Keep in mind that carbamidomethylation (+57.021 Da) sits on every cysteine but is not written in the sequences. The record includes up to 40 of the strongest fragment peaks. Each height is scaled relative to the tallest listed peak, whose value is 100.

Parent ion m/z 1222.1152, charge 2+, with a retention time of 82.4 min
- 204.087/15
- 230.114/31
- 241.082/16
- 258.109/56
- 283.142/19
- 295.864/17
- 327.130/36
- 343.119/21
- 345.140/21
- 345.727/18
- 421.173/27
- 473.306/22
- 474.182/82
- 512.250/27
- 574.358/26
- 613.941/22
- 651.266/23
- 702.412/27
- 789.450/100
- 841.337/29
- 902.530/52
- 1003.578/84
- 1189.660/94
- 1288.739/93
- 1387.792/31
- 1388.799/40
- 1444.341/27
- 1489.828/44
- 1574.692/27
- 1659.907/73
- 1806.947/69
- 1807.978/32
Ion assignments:
m/z 230.114: internal TQ
m/z 258.109: internal QE
m/z 327.130: b3-H2O
m/z 345.140: b3
m/z 421.173: internal QEY
m/z 473.306: y5
m/z 474.182: b4
m/z 574.358: y6
m/z 702.412: y7
m/z 789.450: y8
m/z 841.337: b7
m/z 902.530: y9
m/z 1003.578: y10
m/z 1189.660: y11
m/z 1288.739: y12
m/z 1387.792: y13
m/z 1388.799: y13 M+1
m/z 1659.907: y16
Putative peptide: DTQEYFGNTVVWTLSQTGGVLK
Est. probability: 0.99
Elemental formula: C110H167N27O36
Calculated mass: 2442.2067 Da
Intensity explained: 71%
Observed mass: 2442.216 Da
Order not fixed by the main ion series: D1-Q3, Y5-F6, N8-T9, G18-K22

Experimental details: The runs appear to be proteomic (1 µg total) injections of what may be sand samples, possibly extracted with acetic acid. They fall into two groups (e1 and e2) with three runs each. Proteins were subjected to digestion with trypsin. The technique used to fragment the peptides was HCD.